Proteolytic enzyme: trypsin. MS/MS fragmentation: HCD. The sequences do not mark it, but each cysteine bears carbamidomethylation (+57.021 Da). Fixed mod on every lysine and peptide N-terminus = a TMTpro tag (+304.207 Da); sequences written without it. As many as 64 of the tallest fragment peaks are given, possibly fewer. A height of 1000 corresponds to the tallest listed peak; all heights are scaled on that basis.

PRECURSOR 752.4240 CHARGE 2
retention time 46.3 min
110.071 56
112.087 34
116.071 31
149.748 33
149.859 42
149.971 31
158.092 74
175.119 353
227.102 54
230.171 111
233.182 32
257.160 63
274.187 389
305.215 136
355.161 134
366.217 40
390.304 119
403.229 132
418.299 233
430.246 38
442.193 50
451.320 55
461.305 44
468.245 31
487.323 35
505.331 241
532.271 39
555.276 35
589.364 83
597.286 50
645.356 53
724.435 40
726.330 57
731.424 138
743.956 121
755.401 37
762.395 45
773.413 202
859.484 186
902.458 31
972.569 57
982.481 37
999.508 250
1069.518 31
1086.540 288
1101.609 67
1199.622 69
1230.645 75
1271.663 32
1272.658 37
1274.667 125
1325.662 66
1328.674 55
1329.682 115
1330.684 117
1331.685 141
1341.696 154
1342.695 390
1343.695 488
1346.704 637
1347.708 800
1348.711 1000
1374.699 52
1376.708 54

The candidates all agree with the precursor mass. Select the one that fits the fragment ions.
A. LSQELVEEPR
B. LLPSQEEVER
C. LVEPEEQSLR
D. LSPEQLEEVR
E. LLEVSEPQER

The answer is LSPEQLEEVR, option D. Count of matched b and y ions: 5 for A, 7 for B, 3 for C, 16 for D and 3 for E.

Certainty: 99%
What each peak is:
* 175.119 = y1
* 274.187 = y2
* 403.229 = y3
* 532.271 = y4
* 645.356 = y5
* 773.413 = y6
* 902.458 = y7
* 999.508 = y8
* 1086.540 = y9
* 418.299 = b1
* 505.331 = b2
* 731.424 = b4
* 859.484 = b5
* 972.569 = b6
* 1101.609 = b7
* 1230.645 = b8
* 158.092 = y1-NH3
* 257.160 = y2-NH3
* 755.401 = y6-H2O
* 982.481 = y8-NH3
* 1069.518 = y9-NH3
* 487.323 = b2-H2O
* 390.304 = a1
* 355.161 = int. PEQ
* 442.193 = int. SPEQ
* 468.245 = int. PEQL
* 597.286 = int. PEQLE
* 726.330 = int. PEQLEE
* 112.087 = imm R-NH3
* 305.215 = cleaved tag